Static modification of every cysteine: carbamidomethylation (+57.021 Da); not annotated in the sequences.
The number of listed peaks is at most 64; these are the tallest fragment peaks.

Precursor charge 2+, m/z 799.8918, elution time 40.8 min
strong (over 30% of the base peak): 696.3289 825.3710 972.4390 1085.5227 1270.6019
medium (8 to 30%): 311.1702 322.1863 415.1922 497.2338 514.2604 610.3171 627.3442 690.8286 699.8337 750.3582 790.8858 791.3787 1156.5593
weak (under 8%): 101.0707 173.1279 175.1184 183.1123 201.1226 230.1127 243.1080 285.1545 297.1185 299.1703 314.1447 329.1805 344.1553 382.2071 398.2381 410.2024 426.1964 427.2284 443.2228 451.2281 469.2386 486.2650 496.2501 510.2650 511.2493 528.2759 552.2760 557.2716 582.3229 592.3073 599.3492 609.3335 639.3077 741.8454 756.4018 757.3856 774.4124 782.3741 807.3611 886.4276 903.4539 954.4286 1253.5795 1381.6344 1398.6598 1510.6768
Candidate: VTQNALFEGSTEFR, probability 0.99
Molecular formula: C70H107N19O24; Calculated mass: 1597.7736 Da; Share of listed intensity explained: 93%; Cleavages seen: 13 of 13; Measured neutral mass: 1597.769 Da
Fragment matches: 101.0707 is immonium Q | 173.1279 is a2 | 175.1184 is y1 | 183.1123 is b2-H2O | 201.1226 is b2 | 230.1127 is internal TQ | 243.1080 is internal QN | 299.1703 is internal NAL | 311.1702 is b3-H2O | 314.1447 is internal QNA | 322.1863 is y2 | 329.1805 is b3 | 344.1553 is internal TQN | 415.1922 is internal TQNA | 426.1964 is b4-NH3 | 427.2284 is internal QNAL | 443.2228 is b4 | 451.2281 is y3 | 486.2650 is a5 | 496.2501 is b5-H2O | 497.2338 is b5-NH3 | 514.2604 is b5 | 552.2760 is y4 | 599.3492 is a6 | 609.3335 is b6-H2O | 610.3171 is b6-NH3 | 627.3442 is b6 | 639.3077 is y5 | 690.8286 is y12-H2O^2 | 696.3289 is y6 | 699.8337 is y12^2 | 741.8454 is y13-NH3^2 | 750.3582 is y13^2 | 756.4018 is b7-H2O | 757.3856 is b7-NH3 | 774.4124 is b7 | 790.8858 is p-H2O^2 | 791.3787 is p-NH3^2 | 807.3611 is y7-H2O | 825.3710 is y7 | 886.4276 is b8-NH3 | 903.4539 is b8 | 954.4286 is y8-H2O | 972.4390 is y8 | 1085.5227 is y9 | 1156.5593 is y10 | 1253.5795 is y11-NH3 | 1270.6019 is y11 | 1381.6344 is y12-NH3 | 1398.6598 is y12

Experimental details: Sample conditions: run type: standard. Acquired with HCD fragmentation. Source: synthetic peptides.